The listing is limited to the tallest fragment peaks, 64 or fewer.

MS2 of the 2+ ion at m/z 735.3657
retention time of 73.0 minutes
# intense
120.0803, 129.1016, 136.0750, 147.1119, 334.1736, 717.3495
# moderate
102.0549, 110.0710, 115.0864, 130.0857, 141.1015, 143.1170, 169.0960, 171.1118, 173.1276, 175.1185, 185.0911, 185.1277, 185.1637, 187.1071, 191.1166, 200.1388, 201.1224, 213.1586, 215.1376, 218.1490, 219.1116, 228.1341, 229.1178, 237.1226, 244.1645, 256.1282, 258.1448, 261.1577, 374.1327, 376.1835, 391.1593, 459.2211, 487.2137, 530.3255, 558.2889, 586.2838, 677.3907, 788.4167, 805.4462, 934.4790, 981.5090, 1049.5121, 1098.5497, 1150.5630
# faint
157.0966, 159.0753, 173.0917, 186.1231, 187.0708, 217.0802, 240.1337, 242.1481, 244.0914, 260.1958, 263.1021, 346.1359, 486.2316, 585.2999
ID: FATTDEQFAQIAK, probability 0.99
Mods: none | Monoisotopic mass: 1468.7198 Da | Backbone bonds with an ion: 9 of 12 | Order not fixed by the main ion series: F1-A2, A9-I11
Matched peaks: y1 (147.1119) | y2 (218.1490) | y5 (530.3255) | y6 (677.3907) | y7 (805.4462) | y8 (934.4790) | y9 (1049.5121) | y10 (1150.5630) | b2 (219.1116) | y1-H2O (129.1016) | y1-NH3 (130.0857) | y2-H2O (200.1388) | y2-NH3 (201.1224) | y7-NH3 (788.4167) | a2 (191.1166) | E immonium (102.0549) | F immonium (120.0803)

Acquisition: Sample details: organism: Homo sapiens; material: dental calculus (archaeological). The sample was digested using trypsin. Instrument: Q Exactive Plus (fragmentation by HCD).